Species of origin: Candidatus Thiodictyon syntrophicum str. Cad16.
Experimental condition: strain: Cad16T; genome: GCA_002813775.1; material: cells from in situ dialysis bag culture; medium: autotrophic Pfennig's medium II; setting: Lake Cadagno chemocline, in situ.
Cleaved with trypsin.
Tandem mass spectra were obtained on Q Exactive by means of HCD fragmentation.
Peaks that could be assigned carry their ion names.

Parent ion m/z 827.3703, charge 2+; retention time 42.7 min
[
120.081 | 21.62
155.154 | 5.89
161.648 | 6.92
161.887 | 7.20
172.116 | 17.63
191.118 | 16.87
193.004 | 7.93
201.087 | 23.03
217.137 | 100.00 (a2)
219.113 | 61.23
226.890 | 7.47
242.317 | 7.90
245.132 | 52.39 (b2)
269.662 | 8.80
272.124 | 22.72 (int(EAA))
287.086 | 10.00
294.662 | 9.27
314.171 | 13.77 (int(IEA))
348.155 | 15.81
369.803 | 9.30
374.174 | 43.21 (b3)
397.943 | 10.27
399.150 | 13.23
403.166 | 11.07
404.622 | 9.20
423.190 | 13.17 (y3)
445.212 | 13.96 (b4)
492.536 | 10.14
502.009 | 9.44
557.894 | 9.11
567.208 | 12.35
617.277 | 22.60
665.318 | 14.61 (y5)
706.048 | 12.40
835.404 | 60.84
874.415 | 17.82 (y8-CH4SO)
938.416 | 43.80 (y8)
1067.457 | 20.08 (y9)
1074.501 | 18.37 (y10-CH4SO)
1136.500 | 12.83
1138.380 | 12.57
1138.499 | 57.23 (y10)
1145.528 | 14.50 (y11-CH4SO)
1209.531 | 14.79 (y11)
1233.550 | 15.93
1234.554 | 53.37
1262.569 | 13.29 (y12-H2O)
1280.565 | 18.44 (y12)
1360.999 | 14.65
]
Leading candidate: MIEAAAEGSEELM(ox)EK 99%
Modifications: oxidation on M13; Formula: C67H112N16O28S2; Calculated monoisotopic mass: 1652.7273 Da; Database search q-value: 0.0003; From protein: Elongation factor G (fusA, A0A2K8UDK0); Order not fixed by the main ion series: M1-I2, G8-E10, E11-L12, M13-K15